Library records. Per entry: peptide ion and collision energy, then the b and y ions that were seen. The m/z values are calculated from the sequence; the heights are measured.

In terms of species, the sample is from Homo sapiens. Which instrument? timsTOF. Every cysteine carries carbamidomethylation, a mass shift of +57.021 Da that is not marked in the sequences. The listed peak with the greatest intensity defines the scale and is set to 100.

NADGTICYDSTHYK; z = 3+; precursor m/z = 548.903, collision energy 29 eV
310.176 68 y2
375.674 46 y6²⁺
447.235 37 y3
459.183 26 b5
537.221 42 y8²⁺
548.283 39 y4
572.267 28 b6
593.763 63 y9²⁺
635.315 37 y5
672.798 53 y11²⁺
730.312 100 y12²⁺
750.342 25 y6
913.405 36 y7
1073.436 54 y8
1186.520 36 y9

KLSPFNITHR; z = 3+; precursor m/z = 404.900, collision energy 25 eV
312.178 50 y2
320.680 66 y5²⁺
329.218 35 b3
413.226 40 y3
426.271 100 b4
442.741 61 y7²⁺
486.257 41 y8²⁺
526.310 43 y4
573.340 44 b5
640.353 42 y5
687.382 22 b6
787.421 22 y6
884.474 27 y7
971.506 38 y8

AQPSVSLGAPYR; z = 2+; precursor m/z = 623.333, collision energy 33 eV
297.156 6 b3
384.188 6 b4
435.235 12 y3
483.256 8 b5
506.272 34 y4
563.294 57 y5
676.378 45 y6
683.372 11 b7
740.394 10 b8
763.410 69 y7
811.431 6 b9
862.478 11 y8
949.510 13 y9
1046.563 100 y10